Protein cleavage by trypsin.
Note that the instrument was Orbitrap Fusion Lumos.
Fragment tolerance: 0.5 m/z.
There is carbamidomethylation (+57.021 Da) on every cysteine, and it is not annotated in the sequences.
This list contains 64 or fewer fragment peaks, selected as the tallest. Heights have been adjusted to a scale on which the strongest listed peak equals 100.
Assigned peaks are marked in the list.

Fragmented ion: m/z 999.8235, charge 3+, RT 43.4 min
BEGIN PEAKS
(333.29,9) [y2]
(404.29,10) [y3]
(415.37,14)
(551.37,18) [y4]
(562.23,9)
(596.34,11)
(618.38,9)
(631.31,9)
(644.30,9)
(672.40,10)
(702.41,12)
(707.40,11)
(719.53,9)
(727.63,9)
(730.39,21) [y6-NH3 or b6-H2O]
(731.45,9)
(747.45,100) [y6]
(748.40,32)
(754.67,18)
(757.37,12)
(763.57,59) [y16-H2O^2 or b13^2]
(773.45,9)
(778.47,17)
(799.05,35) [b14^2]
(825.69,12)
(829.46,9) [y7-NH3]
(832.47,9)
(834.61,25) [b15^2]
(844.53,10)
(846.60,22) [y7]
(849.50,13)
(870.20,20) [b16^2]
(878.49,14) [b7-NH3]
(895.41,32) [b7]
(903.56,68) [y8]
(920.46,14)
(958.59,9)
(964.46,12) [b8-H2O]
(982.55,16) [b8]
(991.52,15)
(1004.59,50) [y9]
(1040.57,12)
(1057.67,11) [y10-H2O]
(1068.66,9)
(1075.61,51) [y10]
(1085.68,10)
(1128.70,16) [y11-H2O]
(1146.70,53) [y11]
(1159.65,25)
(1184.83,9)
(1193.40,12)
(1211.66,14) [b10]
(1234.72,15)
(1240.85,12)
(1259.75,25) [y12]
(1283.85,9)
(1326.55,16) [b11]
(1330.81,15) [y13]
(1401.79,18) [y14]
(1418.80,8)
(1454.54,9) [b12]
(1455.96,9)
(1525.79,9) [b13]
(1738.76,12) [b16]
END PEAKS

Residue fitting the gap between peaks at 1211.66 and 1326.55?
The gap is 114.89, which matches aspartate (D), residue mass 115.03.

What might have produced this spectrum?
WSSCNIFSTQDQAAAAIAATGVPVFAWK - 0.99